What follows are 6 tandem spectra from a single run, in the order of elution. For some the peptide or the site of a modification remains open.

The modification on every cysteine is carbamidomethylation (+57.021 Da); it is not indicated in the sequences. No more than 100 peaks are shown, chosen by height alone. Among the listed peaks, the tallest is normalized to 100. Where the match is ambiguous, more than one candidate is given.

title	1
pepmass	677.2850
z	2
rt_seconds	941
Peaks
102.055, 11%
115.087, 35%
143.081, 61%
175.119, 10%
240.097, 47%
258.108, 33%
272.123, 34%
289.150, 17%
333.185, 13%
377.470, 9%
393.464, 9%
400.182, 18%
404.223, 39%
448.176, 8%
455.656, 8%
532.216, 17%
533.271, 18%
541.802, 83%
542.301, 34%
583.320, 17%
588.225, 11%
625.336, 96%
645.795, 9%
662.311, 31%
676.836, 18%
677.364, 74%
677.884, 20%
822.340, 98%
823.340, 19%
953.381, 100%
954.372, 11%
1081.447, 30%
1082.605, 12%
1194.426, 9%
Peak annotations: -
Match: none found

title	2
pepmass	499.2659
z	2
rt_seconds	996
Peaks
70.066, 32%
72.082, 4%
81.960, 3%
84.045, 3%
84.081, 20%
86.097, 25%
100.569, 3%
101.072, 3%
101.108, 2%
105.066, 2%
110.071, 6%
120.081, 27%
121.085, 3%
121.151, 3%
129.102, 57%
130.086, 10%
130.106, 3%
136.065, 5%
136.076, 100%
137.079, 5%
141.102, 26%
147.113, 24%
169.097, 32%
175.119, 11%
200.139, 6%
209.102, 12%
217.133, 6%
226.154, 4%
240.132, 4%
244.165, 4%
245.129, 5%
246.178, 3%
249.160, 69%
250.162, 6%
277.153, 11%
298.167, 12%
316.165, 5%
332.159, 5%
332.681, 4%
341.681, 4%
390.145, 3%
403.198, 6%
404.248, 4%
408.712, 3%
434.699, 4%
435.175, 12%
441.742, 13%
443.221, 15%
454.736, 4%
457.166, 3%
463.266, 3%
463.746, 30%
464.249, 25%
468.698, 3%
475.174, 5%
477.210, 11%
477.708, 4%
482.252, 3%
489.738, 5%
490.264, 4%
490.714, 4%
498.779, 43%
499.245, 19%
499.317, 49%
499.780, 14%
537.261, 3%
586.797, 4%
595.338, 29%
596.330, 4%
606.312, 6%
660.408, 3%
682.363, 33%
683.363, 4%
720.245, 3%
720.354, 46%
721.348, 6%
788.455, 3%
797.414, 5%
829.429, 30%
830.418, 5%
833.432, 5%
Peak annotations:
y1 +R 175.119
y5 595.338
y5^2 298.167
y6 +S 682.363
y6^2 341.681
y7 +F 829.429
y8^2 +P 463.746
b2 +AP 169.097
b3 +F 316.165
b4 +S 403.198
y6-H2O^2 332.681
y8-H2O^2 454.736
a2 141.102
parent-H2O^2 490.264
int PFS 332.159
P immonium 70.066
V immonium 72.082
H immonium 110.071
F immonium 120.081
F immonium 13C 121.085
y8^2 13C 464.249
y6 13C 683.363
Match: APFSPSHVR (confidence 50%)

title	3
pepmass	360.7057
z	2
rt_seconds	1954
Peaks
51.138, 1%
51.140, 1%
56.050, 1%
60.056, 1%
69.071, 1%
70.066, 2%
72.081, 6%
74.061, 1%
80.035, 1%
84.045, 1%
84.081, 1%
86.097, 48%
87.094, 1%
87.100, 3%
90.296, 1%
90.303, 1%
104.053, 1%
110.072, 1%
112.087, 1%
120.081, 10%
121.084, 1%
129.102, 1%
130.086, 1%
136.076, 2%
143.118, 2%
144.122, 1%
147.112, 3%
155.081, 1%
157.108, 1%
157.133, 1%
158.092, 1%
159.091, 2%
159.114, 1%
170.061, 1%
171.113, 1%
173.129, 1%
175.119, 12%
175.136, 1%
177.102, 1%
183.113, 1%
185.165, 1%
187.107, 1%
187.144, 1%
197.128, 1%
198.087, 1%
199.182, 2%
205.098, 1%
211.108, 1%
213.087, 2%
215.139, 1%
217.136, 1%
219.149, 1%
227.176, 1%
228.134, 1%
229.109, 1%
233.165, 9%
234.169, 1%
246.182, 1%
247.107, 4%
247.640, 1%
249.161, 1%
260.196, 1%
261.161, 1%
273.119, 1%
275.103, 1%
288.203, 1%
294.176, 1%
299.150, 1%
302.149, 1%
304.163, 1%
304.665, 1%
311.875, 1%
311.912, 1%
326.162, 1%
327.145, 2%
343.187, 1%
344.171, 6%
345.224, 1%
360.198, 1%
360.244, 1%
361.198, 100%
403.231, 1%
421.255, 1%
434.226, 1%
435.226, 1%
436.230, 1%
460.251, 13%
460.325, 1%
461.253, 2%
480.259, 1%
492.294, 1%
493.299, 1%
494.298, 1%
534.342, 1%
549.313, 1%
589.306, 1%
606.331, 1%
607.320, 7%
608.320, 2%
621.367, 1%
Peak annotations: -
Match: unidentified

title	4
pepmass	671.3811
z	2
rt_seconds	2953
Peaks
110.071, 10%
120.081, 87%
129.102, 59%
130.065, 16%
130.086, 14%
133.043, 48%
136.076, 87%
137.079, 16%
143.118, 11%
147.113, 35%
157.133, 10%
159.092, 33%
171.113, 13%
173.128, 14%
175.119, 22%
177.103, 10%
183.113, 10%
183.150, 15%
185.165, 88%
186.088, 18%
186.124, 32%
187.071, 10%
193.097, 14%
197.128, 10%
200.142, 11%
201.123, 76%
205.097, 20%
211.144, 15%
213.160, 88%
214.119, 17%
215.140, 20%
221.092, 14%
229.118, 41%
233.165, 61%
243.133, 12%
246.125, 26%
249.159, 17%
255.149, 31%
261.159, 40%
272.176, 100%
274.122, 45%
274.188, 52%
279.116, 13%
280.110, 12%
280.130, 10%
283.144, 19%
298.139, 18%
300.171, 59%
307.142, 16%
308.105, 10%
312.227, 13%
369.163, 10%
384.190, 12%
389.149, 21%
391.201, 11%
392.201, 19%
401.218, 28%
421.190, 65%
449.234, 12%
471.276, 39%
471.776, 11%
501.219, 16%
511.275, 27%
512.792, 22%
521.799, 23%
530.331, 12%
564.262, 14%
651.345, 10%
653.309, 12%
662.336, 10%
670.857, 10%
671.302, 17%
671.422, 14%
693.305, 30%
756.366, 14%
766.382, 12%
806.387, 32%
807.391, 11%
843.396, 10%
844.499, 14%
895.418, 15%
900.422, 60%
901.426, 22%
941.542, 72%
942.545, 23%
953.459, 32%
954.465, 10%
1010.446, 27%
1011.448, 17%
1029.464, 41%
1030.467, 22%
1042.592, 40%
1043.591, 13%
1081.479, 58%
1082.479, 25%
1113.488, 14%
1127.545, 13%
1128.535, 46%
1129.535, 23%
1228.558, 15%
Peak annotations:
y1 +K 147.113
y5 530.331
y9 941.542
y9^2 471.276
y10 +T 1042.592
y10^2 521.799
b2 +WL 300.171
b3 +T 401.218
y1-H2O 129.102
y1-NH3 130.086
y10-H2O^2 512.792
a2 272.176
W immonium 159.092
y9^2 13C 471.776
y9 13C 942.545
y10 13C 1043.591
Match: WLTPSNINVAVK (confidence 90%)
Formula: C62H100N16O17; Protein match: CRAL-TRIO domain-containing protein (PSYICH_LOCUS6836, A0A9P0CU28); Protein's organism: Psylliodes chrysocephalus
Looks chimeric with: IFADEDLEFSR, 2+, precursor 671.32. Ions: y1 175.119, b2 261.159, y5 651.345, y7 895.418, y8 1010.446, y9 1081.479

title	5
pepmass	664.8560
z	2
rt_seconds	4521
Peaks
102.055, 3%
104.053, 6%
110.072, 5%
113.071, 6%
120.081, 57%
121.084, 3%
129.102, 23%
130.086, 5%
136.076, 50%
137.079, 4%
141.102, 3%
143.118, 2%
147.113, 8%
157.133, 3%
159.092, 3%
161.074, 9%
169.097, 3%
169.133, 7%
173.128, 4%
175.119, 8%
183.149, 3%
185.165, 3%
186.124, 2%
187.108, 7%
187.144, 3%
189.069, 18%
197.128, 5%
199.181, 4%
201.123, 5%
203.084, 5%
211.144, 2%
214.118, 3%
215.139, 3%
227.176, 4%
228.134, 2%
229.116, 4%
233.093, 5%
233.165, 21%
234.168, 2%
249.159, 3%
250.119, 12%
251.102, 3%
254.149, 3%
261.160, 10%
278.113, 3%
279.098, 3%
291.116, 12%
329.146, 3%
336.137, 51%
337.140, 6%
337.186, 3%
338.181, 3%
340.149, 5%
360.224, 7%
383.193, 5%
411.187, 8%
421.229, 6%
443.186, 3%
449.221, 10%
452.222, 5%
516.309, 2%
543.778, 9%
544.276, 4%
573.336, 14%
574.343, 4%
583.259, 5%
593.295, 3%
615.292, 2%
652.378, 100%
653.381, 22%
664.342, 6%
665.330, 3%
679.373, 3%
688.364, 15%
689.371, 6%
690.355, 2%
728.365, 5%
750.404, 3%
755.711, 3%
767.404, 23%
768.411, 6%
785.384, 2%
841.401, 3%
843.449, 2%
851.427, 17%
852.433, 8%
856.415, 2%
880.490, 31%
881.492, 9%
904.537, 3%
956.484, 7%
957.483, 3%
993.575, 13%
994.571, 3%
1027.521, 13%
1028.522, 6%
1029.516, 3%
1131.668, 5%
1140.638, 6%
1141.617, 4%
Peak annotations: -
Match: none found

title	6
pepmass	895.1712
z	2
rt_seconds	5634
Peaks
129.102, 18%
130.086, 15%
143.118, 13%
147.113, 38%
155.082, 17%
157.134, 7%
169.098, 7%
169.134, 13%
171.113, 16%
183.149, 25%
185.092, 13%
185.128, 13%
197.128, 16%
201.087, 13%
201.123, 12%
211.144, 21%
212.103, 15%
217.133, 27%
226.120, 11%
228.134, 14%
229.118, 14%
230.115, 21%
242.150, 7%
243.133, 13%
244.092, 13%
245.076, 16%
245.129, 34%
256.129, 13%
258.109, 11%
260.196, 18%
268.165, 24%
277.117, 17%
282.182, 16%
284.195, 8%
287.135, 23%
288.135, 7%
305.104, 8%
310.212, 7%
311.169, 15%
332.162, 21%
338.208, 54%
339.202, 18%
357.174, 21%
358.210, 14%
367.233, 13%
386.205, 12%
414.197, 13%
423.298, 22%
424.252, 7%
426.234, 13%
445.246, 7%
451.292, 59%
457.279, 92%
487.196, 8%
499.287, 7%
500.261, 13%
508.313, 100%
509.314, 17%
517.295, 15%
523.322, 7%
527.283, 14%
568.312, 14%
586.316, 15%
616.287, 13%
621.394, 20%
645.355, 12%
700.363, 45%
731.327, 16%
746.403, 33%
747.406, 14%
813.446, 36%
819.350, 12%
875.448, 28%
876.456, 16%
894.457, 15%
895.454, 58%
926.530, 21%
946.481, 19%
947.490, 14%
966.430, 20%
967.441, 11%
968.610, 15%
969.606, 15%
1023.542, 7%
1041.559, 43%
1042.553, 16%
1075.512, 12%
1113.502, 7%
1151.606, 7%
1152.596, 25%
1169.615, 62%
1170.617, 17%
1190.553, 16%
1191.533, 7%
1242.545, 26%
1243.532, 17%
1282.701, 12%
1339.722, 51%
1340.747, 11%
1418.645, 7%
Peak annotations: -
Match: no peptide assigned

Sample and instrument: The sample under study is from Psylliodes chrysocephalus. Sample conditions: material: whole body, adult females (pool of 4). The peptides result from digestion with trypsin. Tandem mass spectra were obtained on Q Exactive by means of HCD fragmentation.